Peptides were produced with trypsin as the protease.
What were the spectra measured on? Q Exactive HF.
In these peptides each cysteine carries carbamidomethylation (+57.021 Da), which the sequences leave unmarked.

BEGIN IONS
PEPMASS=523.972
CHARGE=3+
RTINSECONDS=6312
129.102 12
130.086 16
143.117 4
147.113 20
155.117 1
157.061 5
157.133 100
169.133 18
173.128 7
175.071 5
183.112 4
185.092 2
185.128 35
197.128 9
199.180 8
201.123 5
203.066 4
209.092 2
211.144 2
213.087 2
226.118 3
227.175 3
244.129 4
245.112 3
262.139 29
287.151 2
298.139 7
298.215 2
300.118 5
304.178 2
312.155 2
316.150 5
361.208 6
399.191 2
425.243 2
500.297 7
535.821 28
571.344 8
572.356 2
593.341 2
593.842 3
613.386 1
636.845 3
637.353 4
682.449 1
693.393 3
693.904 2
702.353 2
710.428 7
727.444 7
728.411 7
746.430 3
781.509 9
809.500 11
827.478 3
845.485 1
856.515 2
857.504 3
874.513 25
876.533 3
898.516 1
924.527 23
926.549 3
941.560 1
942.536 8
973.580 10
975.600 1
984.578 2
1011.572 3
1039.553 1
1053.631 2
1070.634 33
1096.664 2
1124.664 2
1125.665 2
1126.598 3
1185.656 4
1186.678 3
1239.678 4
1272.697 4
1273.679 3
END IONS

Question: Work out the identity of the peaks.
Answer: 147.11 [y(1)]; 262.14 [y(2)]; 361.21 [y(3)]; 571.34 [y(5)]; 727.44 [y(6)]; 874.51 [y(7)]; 973.58 [y(8)]; 1070.63 [y(9)]; 535.82 [y(9)++]; 1185.66 [y(10)]; 1272.70 [y(11)]; 636.85 [y(11)++]; 693.39 [y(12)++]; 185.13 [b(2)]; 298.22 [b(3)]; 129.10 [y(1)-H2O]; 130.09 [y(1)-NH3]; 244.13 [y(2)-H2O]; 245.11 [y(2)-NH3]; 157.13 [a(2)]; 169.13 [int PV-CO]; 173.13 [int LS-CO]; 175.07 [int SD-CO]; 183.11 [int LS-H2O]; 185.09 [int DP-CO]; 197.13 [int PV]; 199.18 [int LL-CO]; 201.12 [int LS]; 203.07 [int SD]; 211.14 [int PL]; 213.09 [int DP]; 227.18 [int LL]; 298.14 [int LSD-H2O]; 300.12 [int SDP]; 304.18 [int FR]; 312.16 [int DPV]; 316.15 [int LSD]; 500.30 [int PVFR]; 710.43 [int PVFRPL]; 637.35 [y(11)++ M+1]

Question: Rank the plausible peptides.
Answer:
1. ALLSDPVFRPLVDK, very high, 99%